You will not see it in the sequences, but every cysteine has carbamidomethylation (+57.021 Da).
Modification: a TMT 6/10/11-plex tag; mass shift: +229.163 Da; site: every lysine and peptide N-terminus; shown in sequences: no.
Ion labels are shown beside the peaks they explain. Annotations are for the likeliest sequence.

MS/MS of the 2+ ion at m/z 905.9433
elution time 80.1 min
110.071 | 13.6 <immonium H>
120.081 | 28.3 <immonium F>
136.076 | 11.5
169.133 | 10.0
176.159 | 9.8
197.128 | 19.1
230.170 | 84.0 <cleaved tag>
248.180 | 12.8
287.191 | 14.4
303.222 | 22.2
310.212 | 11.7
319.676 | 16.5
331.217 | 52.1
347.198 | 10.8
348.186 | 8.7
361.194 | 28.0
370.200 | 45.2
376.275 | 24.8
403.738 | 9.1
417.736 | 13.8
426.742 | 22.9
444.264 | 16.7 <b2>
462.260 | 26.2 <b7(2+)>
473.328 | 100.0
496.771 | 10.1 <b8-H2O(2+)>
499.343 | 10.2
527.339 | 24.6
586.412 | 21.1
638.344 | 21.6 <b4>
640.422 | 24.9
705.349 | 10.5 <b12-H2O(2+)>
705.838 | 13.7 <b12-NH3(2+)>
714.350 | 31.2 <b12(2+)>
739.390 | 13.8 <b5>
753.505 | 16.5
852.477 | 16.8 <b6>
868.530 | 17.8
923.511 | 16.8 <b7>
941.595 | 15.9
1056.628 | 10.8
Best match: VDGHTLASSNTDFAF
Probability: 0.85
Competing matches: none close
PTMs: only the fixed ones | Monoisotopic mass: 1809.8736 Da | Precursor mass error: -0.9 ppm | Share of listed intensity explained: 34% | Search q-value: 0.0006 | Measured neutral mass: 1809.872 Da | Specificity: one end was not made by the enzyme | Order not shown by the fragments: V1-D2, G3-H4, S8-D12, F13-F15

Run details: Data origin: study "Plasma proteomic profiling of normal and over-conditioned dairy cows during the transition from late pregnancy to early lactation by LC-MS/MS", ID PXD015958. Organism: Bos taurus. Sample conditions: strain: Holstein; material: blood plasma. Proteolysis was carried out with trypsin. What were the spectra measured on? Q Exactive Plus.